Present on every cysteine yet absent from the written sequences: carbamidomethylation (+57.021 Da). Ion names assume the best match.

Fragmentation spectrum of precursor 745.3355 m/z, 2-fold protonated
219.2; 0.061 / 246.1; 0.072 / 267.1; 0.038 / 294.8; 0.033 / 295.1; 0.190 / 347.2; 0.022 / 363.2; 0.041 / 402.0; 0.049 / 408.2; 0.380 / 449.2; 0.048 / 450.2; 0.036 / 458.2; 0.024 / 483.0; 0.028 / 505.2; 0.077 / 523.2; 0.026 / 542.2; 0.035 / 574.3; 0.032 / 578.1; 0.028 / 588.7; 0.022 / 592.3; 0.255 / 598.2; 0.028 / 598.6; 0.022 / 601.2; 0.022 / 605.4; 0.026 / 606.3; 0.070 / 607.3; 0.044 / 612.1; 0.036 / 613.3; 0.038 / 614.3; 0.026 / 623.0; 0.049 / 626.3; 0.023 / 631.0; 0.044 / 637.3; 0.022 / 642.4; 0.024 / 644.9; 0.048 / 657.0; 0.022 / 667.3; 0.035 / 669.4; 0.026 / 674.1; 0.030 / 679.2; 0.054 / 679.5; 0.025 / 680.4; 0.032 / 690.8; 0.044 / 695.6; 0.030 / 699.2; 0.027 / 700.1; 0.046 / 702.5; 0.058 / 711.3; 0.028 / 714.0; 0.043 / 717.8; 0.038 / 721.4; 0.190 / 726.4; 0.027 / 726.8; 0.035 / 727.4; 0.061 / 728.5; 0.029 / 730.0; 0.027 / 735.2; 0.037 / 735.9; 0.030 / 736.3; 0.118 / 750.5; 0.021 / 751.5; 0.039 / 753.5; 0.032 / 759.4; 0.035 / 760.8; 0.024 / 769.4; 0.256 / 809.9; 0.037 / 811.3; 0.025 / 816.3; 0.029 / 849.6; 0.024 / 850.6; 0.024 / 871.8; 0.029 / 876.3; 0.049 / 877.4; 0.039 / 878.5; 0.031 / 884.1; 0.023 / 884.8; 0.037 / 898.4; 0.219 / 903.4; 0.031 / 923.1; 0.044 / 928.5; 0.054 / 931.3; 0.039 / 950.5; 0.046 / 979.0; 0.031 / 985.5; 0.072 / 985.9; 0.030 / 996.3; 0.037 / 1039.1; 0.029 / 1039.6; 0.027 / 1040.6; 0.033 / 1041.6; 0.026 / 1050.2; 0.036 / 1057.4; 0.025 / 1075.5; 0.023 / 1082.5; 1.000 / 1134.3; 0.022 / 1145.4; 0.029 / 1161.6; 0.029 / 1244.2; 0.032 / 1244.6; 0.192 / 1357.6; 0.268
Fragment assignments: 246.1 = y2; 267.1 = a2; 295.1 = b2; 408.2 = b3; 574.3 = y5-H2O; 592.3 = y5; 606.3 = b5; 721.4 = y6; 736.3 = parent-H2O 2+; 769.4 = b6; 898.4 = b7; 1082.5 = y9; 1145.4 = b9; 1244.6 = b10; 1357.6 = b11
Best hit: YMIPTYESCVLN (confidence 0.99)
Chemical formula: C66H100N14O21S2
Explained intensity: 53%
Cleavages seen: 8 of 11
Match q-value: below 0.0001
Observed mass: 1488.656 Da
Order not shown by the fragments: Y1-M2, P4-T5, S8-C9

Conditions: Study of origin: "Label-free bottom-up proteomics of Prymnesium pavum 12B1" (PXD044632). The sample derives from Prymnesium parvum. Proteins were digested with trypsin. The mass spectrometer used was Orbitrap Fusion, with CID as the fragmentation method. Expect fragment mass errors of up to 0.5 m/z.